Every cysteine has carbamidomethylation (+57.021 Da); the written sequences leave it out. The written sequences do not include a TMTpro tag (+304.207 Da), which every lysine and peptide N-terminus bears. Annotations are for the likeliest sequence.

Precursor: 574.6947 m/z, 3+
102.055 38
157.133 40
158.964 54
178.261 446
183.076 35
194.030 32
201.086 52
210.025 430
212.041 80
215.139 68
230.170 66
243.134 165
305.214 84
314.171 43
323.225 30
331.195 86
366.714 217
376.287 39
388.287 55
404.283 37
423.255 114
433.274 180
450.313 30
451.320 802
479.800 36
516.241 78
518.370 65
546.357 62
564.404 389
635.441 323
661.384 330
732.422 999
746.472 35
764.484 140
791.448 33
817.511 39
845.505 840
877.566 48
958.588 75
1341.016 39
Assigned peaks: y1 at 451.320, y2 at 564.404, y3 at 635.441, y4 at 764.484, y5 at 877.566, b1 at 433.274, b2 at 546.357, b3 at 661.384, b4 at 732.422, b5 at 845.505, b6 at 958.588, y4-18 at 746.472, a5 at 817.511, internal-EA-18 at 183.076, internal-EA at 201.086, internal-LE-28 at 215.139, internal-LE at 243.134, internal-LEA at 314.171, imm E at 102.055, tag ion at 305.214
Best hit: QLDALLEALK (confidence 99%)
Elemental formula: C66[13C]14H138N14[15N]4O22; Monoisotopic mass: 1721.0584 Da; Intensity explained: 70%; Bond coverage: 9 of 9; Source protein: Laminin subunit beta-2 (Lamb2, Q61292); Residues: 1663-1672; Organism: Mus musculus; Neutral mass: 1721.062 Da; Residues whose order the peaks leave open: none

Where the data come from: Sample origin: Mus musculus. Conditions of this sample: material: heart. The protein sample was treated with trypsin for digestion. MS/MS on Orbitrap Fusion Lumos, fragmentation by HCD.